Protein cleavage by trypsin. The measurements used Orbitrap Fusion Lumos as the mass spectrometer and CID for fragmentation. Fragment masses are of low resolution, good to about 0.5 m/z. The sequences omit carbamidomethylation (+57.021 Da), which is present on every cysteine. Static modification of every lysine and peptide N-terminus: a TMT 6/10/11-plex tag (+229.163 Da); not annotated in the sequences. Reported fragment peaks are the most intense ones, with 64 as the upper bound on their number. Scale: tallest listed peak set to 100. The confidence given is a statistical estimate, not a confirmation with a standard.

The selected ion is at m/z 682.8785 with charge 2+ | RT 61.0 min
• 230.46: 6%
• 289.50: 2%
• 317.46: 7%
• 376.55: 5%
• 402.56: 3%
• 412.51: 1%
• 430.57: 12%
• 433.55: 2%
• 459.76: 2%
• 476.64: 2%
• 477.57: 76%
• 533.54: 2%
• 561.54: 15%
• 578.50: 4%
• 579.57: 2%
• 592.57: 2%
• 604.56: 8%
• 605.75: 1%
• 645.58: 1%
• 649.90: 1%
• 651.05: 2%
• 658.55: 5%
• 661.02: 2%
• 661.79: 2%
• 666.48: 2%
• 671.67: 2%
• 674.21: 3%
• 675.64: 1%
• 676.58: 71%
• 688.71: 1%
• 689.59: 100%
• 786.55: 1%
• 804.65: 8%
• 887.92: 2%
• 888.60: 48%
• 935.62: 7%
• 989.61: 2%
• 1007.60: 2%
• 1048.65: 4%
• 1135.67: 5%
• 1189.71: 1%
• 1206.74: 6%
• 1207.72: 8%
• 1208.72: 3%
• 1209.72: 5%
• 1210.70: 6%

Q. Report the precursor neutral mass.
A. A neutral mass of 1363.742 Da follows from (m/z − 1.00728) × 2.

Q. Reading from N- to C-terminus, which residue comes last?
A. K, lysine.

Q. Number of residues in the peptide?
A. 8 residues in total.

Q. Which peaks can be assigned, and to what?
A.
317.46  b1
376.55  y1
402.56  a2
412.51  b2-H2O
430.57  b2
477.57  y2
533.54  a3
561.54  b3
592.57  y3
658.55  b4-H2O
674.21  parent-H2O++
676.58  b4
689.59  y4
804.65  y5
888.60  b6
935.62  y6
1048.65  y7

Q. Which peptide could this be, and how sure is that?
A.
* SLMDPDTK - 0.99

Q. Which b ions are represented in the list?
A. b1, b2, b3, b4 and b6.

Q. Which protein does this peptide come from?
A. Actin-related protein 2/3 complex subunit 3 (ARPC3, O15145), residues 7 to 14.

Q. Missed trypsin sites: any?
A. There are none.